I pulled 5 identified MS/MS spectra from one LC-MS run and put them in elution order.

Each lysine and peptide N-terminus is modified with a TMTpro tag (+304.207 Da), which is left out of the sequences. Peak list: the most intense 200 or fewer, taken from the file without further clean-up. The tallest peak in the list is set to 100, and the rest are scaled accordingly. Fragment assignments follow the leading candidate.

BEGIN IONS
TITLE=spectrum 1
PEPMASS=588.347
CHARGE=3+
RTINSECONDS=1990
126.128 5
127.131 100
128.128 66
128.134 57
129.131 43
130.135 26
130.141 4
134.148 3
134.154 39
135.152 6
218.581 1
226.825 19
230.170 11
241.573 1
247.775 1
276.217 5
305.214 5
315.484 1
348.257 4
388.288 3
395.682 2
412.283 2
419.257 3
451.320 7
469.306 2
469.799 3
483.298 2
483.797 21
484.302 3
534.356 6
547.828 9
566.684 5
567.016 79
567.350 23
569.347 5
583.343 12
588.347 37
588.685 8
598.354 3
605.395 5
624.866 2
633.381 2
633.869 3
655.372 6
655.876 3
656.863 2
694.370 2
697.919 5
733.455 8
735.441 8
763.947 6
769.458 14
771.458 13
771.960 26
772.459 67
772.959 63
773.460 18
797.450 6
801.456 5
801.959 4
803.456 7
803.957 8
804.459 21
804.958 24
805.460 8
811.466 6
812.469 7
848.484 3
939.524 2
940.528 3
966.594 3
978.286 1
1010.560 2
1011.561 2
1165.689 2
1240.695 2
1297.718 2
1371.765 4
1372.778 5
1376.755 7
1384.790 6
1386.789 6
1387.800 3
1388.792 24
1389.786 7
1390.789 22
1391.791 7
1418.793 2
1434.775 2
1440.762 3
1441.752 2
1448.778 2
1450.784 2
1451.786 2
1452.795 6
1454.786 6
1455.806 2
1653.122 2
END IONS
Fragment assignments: 451.320 -> y1 +K, 598.354 -> y2 +M(ox), 797.450 -> y4 +QA, 419.257 -> b1 +N, 966.594 -> b3 +KD, 483.797 -> b3^2, 547.828 -> b4^2 +Q, 1165.689 -> b5 +A, 583.343 -> b5^2, 656.863 -> b6^2 +M(ox), 534.356 -> y2-CH4SO, 605.395 -> y3-CH4SO, 733.455 -> y4-CH4SO, 848.484 -> y5-CH4SO, 567.016 -> p-CH4SO^3, 588.347 -> p^3, 305.214 -> cleaved tag, 126.128 -> reporter, 127.131 -> reporter, 128.128 -> reporter, 128.134 -> reporter, 129.131 -> reporter, 130.135 -> reporter, 130.141 -> reporter, 134.148 -> reporter, 134.154 -> reporter, 135.152 -> reporter, 484.302 -> b3^2+i, 567.350 -> p-CH4SO^3+i, 588.685 -> p^3+i
Candidate: NKDQAM(ox)K
Posterior probability: 0.90
Other candidates: none found

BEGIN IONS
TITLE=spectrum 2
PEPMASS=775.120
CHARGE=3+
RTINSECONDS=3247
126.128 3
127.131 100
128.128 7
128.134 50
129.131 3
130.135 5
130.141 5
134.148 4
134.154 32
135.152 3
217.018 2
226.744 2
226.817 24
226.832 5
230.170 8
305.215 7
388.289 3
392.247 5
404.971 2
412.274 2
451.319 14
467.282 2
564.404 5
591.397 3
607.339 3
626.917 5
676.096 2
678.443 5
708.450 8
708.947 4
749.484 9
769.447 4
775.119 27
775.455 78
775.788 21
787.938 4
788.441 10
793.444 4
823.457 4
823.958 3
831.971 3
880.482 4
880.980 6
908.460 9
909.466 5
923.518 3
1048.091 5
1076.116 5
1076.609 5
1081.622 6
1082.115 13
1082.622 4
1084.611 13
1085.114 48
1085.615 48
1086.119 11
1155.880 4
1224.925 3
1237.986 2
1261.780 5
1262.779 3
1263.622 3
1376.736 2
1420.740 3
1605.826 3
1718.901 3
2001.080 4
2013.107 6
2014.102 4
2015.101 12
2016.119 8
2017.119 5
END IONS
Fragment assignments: 451.319 -> y1 +K, 564.404 -> y2 +I, 678.443 -> y3 +N, 749.484 -> y4 +A, 591.397 -> y5^2 +K, 626.917 -> y6^2 +A, 708.450 -> y7^2 +Y, 392.247 -> b1 +S, 607.339 -> b4 +GTG, 793.444 -> b6 +SV, 908.460 -> b7 +D, 787.938 -> b10^2 +YAK, 823.457 -> b11^2 +A, 880.482 -> b12^2 +N, 769.447 -> p-NH3^3, 775.119 -> p^3, 305.215 -> cleaved tag, 126.128 -> reporter, 127.131 -> reporter, 128.128 -> reporter, 128.134 -> reporter, 129.131 -> reporter, 130.135 -> reporter, 130.141 -> reporter, 134.148 -> reporter, 134.154 -> reporter, 135.152 -> reporter, 708.947 -> y7^2+i, 823.958 -> b11^2+i, 880.980 -> b12^2+i, 909.466 -> b7+i
Candidate: SGTGSVDYAKANIK
Posterior probability: 0.99
Other candidates: none found

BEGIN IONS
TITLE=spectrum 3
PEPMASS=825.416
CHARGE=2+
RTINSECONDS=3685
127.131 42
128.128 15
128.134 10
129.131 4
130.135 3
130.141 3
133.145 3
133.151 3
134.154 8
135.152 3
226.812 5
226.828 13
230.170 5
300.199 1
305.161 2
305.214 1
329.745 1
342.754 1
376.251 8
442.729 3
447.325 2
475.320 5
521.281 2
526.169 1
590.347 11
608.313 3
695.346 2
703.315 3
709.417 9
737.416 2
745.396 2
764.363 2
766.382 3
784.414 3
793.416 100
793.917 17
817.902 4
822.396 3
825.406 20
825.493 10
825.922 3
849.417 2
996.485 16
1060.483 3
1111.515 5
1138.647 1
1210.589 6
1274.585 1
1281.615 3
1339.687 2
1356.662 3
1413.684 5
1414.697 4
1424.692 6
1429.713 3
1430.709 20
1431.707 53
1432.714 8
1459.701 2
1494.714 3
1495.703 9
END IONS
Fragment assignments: 521.281 -> y4, 608.313 -> y5 +S, 695.346 -> y6 +S, 766.382 -> y7 +A, 1060.483 -> y9 +FM(ox), 1274.585 -> y11 +VD, 376.251 -> b1 +A, 475.320 -> b2 +V, 590.347 -> b3 +D, 737.416 -> b4 +F, 305.161 -> y2-NH3, 849.417 -> y8-CH4SO, 996.485 -> y9-CH4SO, 1111.515 -> y10-CH4SO, 1210.589 -> y11-CH4SO, 447.325 -> a2, 709.417 -> a4, 793.416 -> p-CH4SO^2, 305.214 -> cleaved tag, 127.131 -> reporter, 128.128 -> reporter, 128.134 -> reporter, 129.131 -> reporter, 130.135 -> reporter, 130.141 -> reporter, 133.145 -> reporter, 133.151 -> reporter, 134.154 -> reporter, 135.152 -> reporter, 793.917 -> p-CH4SO^2+i
Candidate: AVDFM(ox)ASSQAFR
Posterior probability: 0.90
Other candidates: none found

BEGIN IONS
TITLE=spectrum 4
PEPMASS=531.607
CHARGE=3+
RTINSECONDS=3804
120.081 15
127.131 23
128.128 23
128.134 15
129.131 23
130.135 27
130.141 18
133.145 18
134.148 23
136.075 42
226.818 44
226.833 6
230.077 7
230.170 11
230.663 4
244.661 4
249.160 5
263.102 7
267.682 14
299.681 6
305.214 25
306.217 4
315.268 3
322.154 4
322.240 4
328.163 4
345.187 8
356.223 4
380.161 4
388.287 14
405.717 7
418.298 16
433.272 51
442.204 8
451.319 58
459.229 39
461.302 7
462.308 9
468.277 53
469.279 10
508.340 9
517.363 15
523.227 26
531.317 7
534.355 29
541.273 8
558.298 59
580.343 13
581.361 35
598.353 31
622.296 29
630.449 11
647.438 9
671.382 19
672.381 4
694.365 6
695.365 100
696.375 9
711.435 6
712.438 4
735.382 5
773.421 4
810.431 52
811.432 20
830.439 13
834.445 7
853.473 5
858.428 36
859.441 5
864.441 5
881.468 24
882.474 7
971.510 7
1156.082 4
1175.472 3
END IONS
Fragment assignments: 322.154 -> y2 +M(ox)R, 523.227 -> y4 +NS, 622.296 -> y5 +V, 735.382 -> y6 +L, 433.272 -> b1 +Q, 580.343 -> b2 +F, 695.365 -> b3 +D, 858.428 -> b4 +Y, 971.510 -> b5 +L, 345.187 -> y3-CH4SO, 459.229 -> y4-CH4SO, 558.298 -> y5-CH4SO, 671.382 -> y6-CH4SO, 834.445 -> y7-CH4SO, 830.439 -> a4, 120.081 -> imm. F, 136.075 -> imm. Y, 305.214 -> cleaved tag, 127.131 -> reporter, 128.128 -> reporter, 128.134 -> reporter, 129.131 -> reporter, 130.135 -> reporter, 130.141 -> reporter, 133.145 -> reporter, 134.148 -> reporter, 306.217 -> cleaved tag+i, 672.381 -> y6-CH4SO+i, 696.375 -> b3+i
Candidate: QFDYLVNSM(ox)R
Posterior probability: 0.99
Other candidates: none found

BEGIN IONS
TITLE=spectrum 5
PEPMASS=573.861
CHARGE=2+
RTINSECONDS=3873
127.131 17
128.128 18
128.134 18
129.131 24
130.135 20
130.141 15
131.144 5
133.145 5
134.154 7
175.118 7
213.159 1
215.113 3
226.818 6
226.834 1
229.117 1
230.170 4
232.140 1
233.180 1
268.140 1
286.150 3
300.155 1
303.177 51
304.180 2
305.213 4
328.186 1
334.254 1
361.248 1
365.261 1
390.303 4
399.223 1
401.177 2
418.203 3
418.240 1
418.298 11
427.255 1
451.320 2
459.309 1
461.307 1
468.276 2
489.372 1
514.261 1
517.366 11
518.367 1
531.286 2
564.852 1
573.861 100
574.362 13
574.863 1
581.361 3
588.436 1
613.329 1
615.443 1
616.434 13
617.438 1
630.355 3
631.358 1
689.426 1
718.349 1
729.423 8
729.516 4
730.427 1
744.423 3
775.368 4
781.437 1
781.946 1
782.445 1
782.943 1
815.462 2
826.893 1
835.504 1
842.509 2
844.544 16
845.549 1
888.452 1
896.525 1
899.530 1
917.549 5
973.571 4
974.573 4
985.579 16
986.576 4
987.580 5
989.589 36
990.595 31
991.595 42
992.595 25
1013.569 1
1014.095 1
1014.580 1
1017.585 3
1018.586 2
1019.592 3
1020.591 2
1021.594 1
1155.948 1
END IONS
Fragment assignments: 175.118 -> y1 +R, 232.140 -> y2 +G, 303.177 -> y3 +A, 418.203 -> y4 +D, 531.286 -> y5 +L, 630.355 -> y6 +V, 729.423 -> y7 +V, 418.298 -> b1 +I, 517.366 -> b2 +V, 616.434 -> b3 +V, 729.516 -> b4 +L, 844.544 -> b5 +D, 215.113 -> y2-NH3, 286.150 -> y3-NH3, 401.177 -> y4-NH3, 514.261 -> y5-NH3, 613.329 -> y6-NH3, 390.303 -> a1, 489.372 -> a2, 588.436 -> a3, 564.852 -> p-H2O^2, 573.861 -> p^2, 213.159 -> int(VL), 229.117 -> int(LD), 300.155 -> int(LDA), 328.186 -> int(VLD), 399.223 -> int(VLDA), 427.255 -> int(VVLD), 305.213 -> cleaved tag, 127.131 -> reporter, 128.128 -> reporter, 128.134 -> reporter, 129.131 -> reporter, 130.135 -> reporter, 130.141 -> reporter, 131.144 -> reporter, 133.145 -> reporter, 134.154 -> reporter, 304.180 -> y3+i, 518.367 -> b2+i, 574.362 -> p^2+i, 574.863 -> p^2+2i, 617.438 -> b3+i, 631.358 -> y6+i, 730.427 -> y7+i, 845.549 -> b5+i
Candidate: IVVLDAGR
Posterior probability: 0.99
Other candidates: none found

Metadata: The protein sample was treated with trypsin for digestion. Instrument | Orbitrap Fusion Lumos.